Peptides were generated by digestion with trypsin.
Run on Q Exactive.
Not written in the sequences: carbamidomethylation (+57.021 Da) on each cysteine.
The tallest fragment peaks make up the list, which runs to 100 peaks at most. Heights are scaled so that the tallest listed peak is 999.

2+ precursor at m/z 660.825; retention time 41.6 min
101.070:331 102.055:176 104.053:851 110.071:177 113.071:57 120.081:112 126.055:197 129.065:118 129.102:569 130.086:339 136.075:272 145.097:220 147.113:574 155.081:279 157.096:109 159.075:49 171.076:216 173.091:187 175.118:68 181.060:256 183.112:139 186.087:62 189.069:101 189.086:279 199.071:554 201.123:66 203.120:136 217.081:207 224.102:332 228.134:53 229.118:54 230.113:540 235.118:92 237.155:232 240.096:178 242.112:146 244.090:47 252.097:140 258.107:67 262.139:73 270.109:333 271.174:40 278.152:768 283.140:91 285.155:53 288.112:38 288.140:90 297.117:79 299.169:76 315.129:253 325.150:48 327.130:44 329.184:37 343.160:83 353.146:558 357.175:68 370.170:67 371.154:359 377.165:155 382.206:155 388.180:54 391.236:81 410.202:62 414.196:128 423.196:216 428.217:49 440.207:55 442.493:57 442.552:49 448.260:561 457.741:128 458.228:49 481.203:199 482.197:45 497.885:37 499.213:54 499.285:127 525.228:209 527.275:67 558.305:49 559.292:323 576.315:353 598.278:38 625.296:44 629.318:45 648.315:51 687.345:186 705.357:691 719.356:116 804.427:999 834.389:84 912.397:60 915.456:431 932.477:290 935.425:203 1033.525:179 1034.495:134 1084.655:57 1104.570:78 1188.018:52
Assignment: ESATQVEQGIMK, confident, 99%
Elemental formula: C54H93N15O21S; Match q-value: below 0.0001; Source protein: HAMP domain-containing protein (HMPREF9195_01860, A0AA87TEF3); Protein positions: 161-172
Peak identities:
101.07  immonium Q
102.06  a1
104.05  immonium M
129.10  y1-H2O
130.09  y1-NH3
145.10  int AT-CO
147.11  y1
155.08  int AT-H2O
159.08  int SA
173.09  int AT
186.09  int QG
189.09  a2
199.07  b2-H2O
201.12  int VE-CO
217.08  b2
228.13  int QV
229.12  int VE
230.11  int TQ
240.10  int EQ-H2O
258.11  int EQ
270.11  b3-H2O
278.15  y2
297.12  int EQG-H2O
299.17  int QGI
315.13  int EQG
357.18  int QVE
371.15  b4-H2O
388.18  int SATQ
391.24  y3
414.20  int VEQG
448.26  y4
457.74  y8-H2O++
458.23  y8-NH3++
499.21  b5-H2O
559.29  y5-NH3
576.32  y5
598.28  b6-H2O
687.35  y6-H2O
705.36  y6
804.43  y7
912.40  b9-H2O
915.46  y8-NH3
932.48  y8
1033.53  y9
1104.57  y10
Further peaks fit a co-eluting peptide: VGMVTDAGTIDDK [z=2] - b2 157.10, y2 262.14, y3 377.17, y6 648.32, y7 719.36, y9 935.43, y10 1034.50